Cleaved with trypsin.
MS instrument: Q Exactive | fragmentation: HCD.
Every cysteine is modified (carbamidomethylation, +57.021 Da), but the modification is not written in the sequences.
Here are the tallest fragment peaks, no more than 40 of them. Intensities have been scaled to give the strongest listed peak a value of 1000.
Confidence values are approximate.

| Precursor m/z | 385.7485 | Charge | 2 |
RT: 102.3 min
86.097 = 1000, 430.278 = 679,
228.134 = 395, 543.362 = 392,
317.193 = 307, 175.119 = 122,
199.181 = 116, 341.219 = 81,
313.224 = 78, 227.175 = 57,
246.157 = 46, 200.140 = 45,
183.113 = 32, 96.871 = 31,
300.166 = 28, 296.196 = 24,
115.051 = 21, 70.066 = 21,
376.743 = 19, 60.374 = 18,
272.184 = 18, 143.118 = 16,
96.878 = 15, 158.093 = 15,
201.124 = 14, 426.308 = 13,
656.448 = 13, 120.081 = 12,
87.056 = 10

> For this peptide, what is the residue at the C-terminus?
Arginine (R)

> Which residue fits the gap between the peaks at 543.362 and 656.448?
The distance between the peaks is 113.086, which fits the residue mass of leucine or isoleucine (L/I), 113.084.

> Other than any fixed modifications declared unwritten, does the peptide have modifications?
No.

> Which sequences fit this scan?
GGLLIAAR
How sure: confident, 99%

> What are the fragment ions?
86.097 immonium L/I
87.056 a2
115.051 b2
158.093 y1-NH3
175.119 y1
199.181 internal-LL-CO
200.140 a3
227.175 internal-LL
228.134 b3
246.157 y2
272.184 y5++
300.166 y3-NH3
313.224 a4
317.193 y3
341.219 b4
376.743 precursor-H2O++
430.278 y4
543.362 y5
656.448 y6

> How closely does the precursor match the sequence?
Theoretical m/z 385.7478; mass error +1.8 ppm.

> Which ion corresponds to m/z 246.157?
Peak at m/z 246.157, assigned y2: the last 2 residues (AR), charge 1+.

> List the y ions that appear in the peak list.
y1, y2, y3, y4, y5 and y6.